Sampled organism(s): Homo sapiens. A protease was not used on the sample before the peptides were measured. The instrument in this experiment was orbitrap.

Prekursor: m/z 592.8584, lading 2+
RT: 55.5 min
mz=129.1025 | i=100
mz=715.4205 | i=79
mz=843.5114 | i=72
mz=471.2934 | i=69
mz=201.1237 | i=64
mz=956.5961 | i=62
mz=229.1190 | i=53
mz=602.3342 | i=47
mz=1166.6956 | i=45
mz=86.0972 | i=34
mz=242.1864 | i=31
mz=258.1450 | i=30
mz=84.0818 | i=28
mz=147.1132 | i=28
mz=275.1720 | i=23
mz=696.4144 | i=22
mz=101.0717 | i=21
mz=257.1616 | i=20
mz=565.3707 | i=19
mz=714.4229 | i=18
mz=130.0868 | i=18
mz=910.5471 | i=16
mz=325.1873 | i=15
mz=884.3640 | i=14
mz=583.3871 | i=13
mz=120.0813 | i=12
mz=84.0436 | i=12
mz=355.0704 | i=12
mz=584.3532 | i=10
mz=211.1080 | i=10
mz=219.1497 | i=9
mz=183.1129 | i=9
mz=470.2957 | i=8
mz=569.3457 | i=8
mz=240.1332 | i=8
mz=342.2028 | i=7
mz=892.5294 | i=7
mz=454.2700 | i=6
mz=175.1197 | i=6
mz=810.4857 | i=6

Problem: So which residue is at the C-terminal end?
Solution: The residue is lysine (K).

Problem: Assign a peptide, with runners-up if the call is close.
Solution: EVLKIMPVQK
ID confidence: 0.99

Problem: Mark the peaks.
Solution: 84.04 [E-H2O immonium] | 84.08 [K-NH3 immonium] | 86.10 [L/I immonium] | 101.07 [Q immonium] | 129.10 [y_1-H2O] | 130.09 [y_1-NH3] | 147.11 [y_1] | 201.12 [a_2] | 211.11 [b_2-H2O] | 229.12 [b_2] | 242.19 [LK internal] | 257.16 [y_2-H2O] | 258.15 [y_2-NH3] | 275.17 [y_2] | 325.19 [PVQ internal] | 342.20 [b_3] | 454.27 [y_4-NH3] | 470.30 [b_4] | 471.29 [y_4] | 565.37 [b_5-H2O] | 583.39 [b_5] | 602.33 [y_5] | 696.41 [b_6-H2O] | 714.42 [b_6] | 715.42 [y_6] | 843.51 [y_7] | 892.53 [b_8-H2O] | 910.55 [b_8] | 956.60 [y_8]

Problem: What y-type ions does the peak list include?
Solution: y1, y2, y4, y5, y6, y7 and y8.